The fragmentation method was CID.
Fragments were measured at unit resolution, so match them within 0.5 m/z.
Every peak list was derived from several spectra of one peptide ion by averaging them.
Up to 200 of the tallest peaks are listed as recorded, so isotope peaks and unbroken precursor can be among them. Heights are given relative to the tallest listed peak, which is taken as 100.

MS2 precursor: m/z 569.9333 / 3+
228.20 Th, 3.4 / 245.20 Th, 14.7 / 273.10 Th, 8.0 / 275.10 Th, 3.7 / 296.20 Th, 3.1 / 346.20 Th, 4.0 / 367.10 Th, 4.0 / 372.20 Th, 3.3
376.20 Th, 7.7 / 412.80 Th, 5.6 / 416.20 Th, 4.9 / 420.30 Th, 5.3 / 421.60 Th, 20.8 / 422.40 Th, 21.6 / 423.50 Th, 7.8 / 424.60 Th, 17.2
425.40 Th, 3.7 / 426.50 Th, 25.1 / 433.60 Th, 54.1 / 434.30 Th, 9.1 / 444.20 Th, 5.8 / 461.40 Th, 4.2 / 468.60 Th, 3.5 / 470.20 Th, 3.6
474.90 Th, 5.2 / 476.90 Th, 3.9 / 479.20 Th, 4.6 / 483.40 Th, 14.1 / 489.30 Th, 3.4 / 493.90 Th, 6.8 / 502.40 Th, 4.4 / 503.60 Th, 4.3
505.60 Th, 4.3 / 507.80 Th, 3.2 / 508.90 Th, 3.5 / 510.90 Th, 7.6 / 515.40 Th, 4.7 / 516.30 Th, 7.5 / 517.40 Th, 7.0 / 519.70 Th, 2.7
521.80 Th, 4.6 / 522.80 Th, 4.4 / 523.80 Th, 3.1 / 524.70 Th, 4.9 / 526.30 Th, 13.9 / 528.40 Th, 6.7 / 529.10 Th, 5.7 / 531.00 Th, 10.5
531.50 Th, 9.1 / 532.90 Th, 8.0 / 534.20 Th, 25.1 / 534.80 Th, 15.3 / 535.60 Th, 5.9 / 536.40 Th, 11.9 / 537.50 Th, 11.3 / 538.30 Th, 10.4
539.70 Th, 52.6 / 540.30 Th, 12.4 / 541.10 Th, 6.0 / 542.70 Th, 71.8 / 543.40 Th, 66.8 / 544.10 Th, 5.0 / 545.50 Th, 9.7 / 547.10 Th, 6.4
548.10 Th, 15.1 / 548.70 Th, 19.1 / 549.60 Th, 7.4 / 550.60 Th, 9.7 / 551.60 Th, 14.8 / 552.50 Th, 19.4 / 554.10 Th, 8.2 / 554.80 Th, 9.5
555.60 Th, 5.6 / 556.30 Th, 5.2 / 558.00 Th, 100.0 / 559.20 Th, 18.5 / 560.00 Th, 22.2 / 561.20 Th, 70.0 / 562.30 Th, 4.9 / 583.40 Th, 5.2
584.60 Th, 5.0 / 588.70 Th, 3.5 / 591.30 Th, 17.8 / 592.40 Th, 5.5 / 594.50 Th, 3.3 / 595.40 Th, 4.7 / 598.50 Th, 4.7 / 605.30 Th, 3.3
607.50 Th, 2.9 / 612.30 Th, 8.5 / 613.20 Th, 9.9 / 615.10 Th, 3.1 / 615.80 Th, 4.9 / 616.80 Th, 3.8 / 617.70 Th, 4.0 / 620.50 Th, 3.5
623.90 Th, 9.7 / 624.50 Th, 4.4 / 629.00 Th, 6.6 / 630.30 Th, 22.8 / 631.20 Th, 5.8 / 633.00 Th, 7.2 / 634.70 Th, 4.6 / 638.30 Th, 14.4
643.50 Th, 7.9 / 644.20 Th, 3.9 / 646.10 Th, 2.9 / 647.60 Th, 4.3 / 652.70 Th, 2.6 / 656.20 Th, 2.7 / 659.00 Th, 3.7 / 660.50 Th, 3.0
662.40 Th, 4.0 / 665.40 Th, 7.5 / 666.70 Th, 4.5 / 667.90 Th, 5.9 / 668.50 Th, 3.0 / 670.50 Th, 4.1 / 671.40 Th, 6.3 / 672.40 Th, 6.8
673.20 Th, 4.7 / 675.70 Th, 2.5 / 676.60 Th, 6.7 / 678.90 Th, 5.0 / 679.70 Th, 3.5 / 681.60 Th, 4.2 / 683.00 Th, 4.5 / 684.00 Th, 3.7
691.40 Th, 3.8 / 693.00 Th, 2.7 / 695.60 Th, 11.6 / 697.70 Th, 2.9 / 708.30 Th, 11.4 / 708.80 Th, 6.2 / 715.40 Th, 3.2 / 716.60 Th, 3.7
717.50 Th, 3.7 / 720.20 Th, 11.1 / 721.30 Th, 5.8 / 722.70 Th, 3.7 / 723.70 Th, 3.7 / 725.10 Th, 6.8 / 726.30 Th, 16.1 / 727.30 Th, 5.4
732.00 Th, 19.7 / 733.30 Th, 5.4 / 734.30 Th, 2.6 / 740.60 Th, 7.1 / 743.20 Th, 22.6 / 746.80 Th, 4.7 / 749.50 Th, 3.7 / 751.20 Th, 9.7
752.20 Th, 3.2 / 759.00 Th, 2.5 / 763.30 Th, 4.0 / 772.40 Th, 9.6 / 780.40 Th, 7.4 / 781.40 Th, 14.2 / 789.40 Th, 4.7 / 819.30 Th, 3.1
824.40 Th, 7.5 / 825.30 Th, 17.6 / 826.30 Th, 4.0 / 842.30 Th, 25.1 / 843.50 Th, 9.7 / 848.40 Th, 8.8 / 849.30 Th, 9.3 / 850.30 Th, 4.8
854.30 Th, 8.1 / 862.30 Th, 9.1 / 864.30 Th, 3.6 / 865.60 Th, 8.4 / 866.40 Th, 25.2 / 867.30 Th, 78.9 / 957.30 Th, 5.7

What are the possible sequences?
* LNSEGELVDC(cam)GTSAQK (confidence 0.99)

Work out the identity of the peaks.
228.20 → b2
346.20 → y3
433.60 → y8^2+
444.20 → b4
483.40 → y9^2+
534.20 → y5
539.70 → y10^2+
591.30 → y6
592.40 → y6 13C
612.30 → b6-H2O
613.20 → b6-NH3
630.30 → b6
631.20 → b6 13C
638.30 → b12^2+
726.30 → b7-NH3
727.30 → b7-NH3 13C
743.20 → b7
751.20 → y7
752.20 → y7 13C
781.40 → b15^2+
842.30 → b8
866.40 → y8

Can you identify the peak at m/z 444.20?
The identity of the m/z 444.20 peak is b4: the first 4 residues (LNSE), charge 1+.

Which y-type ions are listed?
y3, y5, y6, y7, y8, y9 and y10.

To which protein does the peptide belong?
Sepiapterin reductase (Spr, P18297), residues 226 to 241.